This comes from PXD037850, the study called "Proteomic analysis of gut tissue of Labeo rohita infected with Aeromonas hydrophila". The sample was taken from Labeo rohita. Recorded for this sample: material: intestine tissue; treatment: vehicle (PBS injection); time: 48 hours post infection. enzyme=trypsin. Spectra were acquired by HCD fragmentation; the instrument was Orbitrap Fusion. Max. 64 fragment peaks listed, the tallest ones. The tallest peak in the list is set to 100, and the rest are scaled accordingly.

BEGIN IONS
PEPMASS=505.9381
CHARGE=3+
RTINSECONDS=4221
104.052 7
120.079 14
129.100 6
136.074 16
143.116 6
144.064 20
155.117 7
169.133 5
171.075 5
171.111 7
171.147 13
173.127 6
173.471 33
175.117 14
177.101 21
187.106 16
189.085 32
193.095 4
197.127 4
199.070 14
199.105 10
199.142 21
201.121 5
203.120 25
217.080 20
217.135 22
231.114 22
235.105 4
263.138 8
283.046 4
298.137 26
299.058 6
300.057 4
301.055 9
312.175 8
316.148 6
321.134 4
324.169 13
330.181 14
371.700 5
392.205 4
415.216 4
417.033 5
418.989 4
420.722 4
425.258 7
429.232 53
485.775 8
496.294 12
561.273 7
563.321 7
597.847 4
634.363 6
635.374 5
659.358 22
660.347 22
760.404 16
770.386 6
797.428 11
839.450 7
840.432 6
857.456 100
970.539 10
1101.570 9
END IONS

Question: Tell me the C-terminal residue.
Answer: It is arginine (R).

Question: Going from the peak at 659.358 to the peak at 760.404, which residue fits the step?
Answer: The interval measures 101.046 and matches threonine (T), residue mass 101.048.

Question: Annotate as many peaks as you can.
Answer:
175.117 → y(1)+
312.175 → y(2)+
425.258 → y(3)+
496.294 → y(4)+
659.358 → y(5)+
330.181 → y(5)++
760.404 → y(6)+
857.456 → y(7)+
429.232 → y(7)++
970.539 → y(8)+
485.775 → y(8)++
1101.570 → y(9)+
217.080 → b(2)+
316.148 → b(3)+
415.216 → b(4)+
371.700 → y(6)-H2O++
839.450 → y(7)-H2O+
840.432 → y(7)-NH3+
420.722 → y(7)-NH3++
199.070 → b(2)-H2O+
298.137 → b(3)-H2O+
189.085 → a(2)+
171.111 → int(PT-CO)
171.147 → int(VV-CO)
173.127 → int(TV-CO)
199.105 → int(PT)
199.142 → int(VV)
201.121 → int(TV)
203.120 → int(VM-CO)
231.114 → int(VM)
235.105 → int(YA)
104.052 → imm(M)
136.074 → imm(Y)

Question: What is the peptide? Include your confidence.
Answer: DTVVMIPTYALHR (secure, 99%)

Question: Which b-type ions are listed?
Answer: b2, b3 and b4.

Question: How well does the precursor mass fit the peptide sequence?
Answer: The theoretical value, m/z 505.9378, yields a relative error of +0.6 ppm.

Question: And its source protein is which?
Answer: unspecific monooxygenase (ROHU_014134, A0A498NUV7), residues 650 to 662 (shared; other genes: 3).

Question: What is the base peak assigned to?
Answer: m/z 857.456 is assigned as y(7)+, that is, the last 7 residues (PTYALHR), charge 1+.